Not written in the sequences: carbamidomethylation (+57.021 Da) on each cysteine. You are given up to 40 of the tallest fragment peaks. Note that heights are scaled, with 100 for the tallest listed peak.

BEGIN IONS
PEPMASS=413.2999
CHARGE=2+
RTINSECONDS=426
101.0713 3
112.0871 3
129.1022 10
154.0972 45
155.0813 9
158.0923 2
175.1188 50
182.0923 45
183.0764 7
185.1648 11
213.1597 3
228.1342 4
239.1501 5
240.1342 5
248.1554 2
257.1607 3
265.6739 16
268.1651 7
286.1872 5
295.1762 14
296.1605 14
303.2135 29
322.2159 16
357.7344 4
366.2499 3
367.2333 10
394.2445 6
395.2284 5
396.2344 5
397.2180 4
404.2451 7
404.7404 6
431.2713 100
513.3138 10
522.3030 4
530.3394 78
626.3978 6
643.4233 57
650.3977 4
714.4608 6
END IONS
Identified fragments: none made
Interpretation: unknown

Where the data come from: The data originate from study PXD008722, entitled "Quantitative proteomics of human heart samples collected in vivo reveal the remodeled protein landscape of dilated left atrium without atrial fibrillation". The sample was obtained from Homo sapiens. Sample details: material: right atrium biopsy; clinical group: mitral valve regurgitation; fraction: 6. Proteolysis: trypsin. Measured on Q Exactive (HCD).